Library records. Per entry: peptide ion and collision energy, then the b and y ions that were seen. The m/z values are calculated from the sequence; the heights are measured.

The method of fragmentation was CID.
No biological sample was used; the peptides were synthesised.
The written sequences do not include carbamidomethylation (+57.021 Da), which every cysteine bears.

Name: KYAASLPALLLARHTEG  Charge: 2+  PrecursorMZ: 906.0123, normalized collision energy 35
363.203	10	b3
434.240	20	b4
443.188	20	y4
458.269	10	b9²⁺
521.272	20	b5
589.338	30	y11²⁺
599.290	70	y5
606.871	50	b12²⁺
634.356	180	b6
670.327	80	y6
689.396	10	y13²⁺
724.915	20	y14²⁺
731.409	10	b7
753.451	70	b14²⁺
760.433	70	y15²⁺
783.411	120	y7
802.446	20	b8
803.975	120	b15²⁺
841.965	100	y16²⁺
868.496	210	b16²⁺
896.495	190	y8
915.530	20	b9
1009.579	40	y9
1028.614	50	b10
1080.616	30	y10
1141.698	50	b11
1177.669	999	y11
1212.735	30	b12
1290.753	100	y12
1368.836	50	b13
1377.785	100	y13
1448.822	50	y14
1519.859	30	y15

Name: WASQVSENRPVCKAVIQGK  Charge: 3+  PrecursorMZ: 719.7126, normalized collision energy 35
258.124	50	b2
272.676	20	y5²⁺
332.193	20	y3
345.156	20	b3
372.242	20	y7²⁺
445.277	40	y4
452.258	20	y8²⁺
473.214	30	b4
501.792	30	y9²⁺
529.754	30	b9²⁺
544.345	70	y5
550.318	40	y10²⁺
572.283	100	b5
578.281	20	b10²⁺
615.382	80	y6
628.369	180	y11²⁺
659.315	70	b6
685.390	210	y12²⁺
707.830	679	b12²⁺
743.477	60	y7
749.912	90	y13²⁺
771.878	50	b13²⁺
788.357	40	b7
793.428	669	y14²⁺
807.396	50	b14²⁺
842.962	360	y15²⁺
856.930	50	b15²⁺
902.400	40	b8
903.508	30	y8
906.991	260	y16²⁺
913.473	50	b16²⁺
950.507	999	y17²⁺
977.502	100	b17²⁺
986.026	120	y18²⁺
1002.576	20	y9
1006.013	100	b18²⁺
1058.501	20	b9
1099.629	30	y10
1255.730	10	y11

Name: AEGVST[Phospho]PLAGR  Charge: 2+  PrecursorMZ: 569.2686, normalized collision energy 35
175.119	170	y1
201.087	130	b2
232.140	70	y2
257.161	10	y5²⁺
258.108	160	b3
303.178	120	y3
357.177	330	b4
391.184	70	y7²⁺
416.262	30	y4
440.718	40	y8²⁺
444.209	80	b5
469.229	400	y9²⁺
513.314	480	y5
533.750	60	y10²⁺
625.223	30	b6
694.328	140	y6
781.360	999	y7
835.360	30	b8
880.429	40	y8
906.397	30	b9
937.450	240	y9
963.418	100	b10

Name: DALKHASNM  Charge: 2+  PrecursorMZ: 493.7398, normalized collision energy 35
150.058	40	y1
187.071	300	b2
264.101	260	y2
300.155	180	b3
318.677	40	b6²⁺
344.166	60	y6²⁺
351.133	120	y3
362.193	140	b7²⁺
400.708	999	y7²⁺
419.214	579	b8²⁺
422.170	120	y4
428.250	559	b4
436.226	799	y8²⁺
559.229	360	y5
565.309	60	b5
636.346	480	b6
687.324	759	y6
723.378	519	b7
800.408	240	y7
837.421	100	b8